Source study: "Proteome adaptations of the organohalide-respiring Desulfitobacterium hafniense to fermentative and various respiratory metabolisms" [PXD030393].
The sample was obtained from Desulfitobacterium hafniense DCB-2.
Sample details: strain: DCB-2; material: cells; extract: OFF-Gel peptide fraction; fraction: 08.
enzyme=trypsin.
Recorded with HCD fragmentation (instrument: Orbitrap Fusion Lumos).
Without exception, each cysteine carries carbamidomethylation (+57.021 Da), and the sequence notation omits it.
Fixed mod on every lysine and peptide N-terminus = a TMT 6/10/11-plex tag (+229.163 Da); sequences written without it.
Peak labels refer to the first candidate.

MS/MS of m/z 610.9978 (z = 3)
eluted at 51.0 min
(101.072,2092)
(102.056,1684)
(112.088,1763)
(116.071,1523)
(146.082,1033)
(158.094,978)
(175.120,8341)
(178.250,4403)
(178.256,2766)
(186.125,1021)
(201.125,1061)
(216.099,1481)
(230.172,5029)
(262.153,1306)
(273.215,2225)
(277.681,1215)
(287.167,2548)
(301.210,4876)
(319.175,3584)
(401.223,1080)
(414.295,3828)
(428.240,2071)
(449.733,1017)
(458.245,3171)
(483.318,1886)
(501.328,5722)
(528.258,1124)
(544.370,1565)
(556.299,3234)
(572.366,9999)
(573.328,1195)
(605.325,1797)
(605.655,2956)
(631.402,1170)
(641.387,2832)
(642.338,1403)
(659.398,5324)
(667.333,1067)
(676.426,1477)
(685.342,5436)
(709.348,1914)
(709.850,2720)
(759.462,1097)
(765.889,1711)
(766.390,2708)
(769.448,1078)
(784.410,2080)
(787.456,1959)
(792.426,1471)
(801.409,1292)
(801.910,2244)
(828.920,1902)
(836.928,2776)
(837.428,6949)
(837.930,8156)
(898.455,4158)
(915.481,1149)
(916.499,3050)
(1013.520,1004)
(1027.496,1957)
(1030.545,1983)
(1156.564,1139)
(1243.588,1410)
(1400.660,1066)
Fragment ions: 175.12 = y1 +R, 573.33 = y4 +QNR, 287.17 = y4^2, 401.22 = y6^2 +VE, 915.48 = y7 +N, 458.25 = y7^2, 709.35 = y12^2, 765.89 = y13^2 +L, 301.21 = b1 +A, 414.30 = b2 +L, 501.33 = b3 +S, 572.37 = b4 +A, 659.40 = b5 +S, 787.46 = b6 +Q, 916.50 = b7 +E, 1030.55 = b8 +N, 158.09 = y1-NH3, 428.24 = y3-NH3, 556.30 = y4-NH3, 685.34 = y5-NH3, 784.41 = y6-NH3, 898.46 = y7-NH3, 449.73 = y7-NH3^2, 1027.50 = y8-NH3, 1400.66 = y12-NH3, 483.32 = b3-H2O, 641.39 = b5-H2O, 769.45 = b6-H2O, 1013.52 = b8-NH3, 273.22 = a1, 544.37 = a4, 631.40 = a5, 759.46 = a6, 605.33 = parent-NH3^3, 201.13 = internal LS, 216.10 = internal SQ, 528.26 = internal EQNR, 101.07 = Q immonium, 102.06 = E immonium, 112.09 = R-NH3 immonium, 230.17 = whole tag, 605.66 = parent-NH3^3 13C, 709.85 = y12^2 13C, 766.39 = y13^2 13C
Possible identities:
1. ALSASQENVEQNRR (99%)
Modifications: only the fixed ones | Error: +9.2 ppm | Backbone bonds with an ion: 10 of 13 | Protein: Aminotransferase class I and II (Dhaf_3098, B8G060) | Protein positions: 281-294 | Taxon: Desulfitobacterium hafniense | Precursor neutral mass: 1829.972 Da | Order not fixed by the main ion series: V9-E10, Q11-R13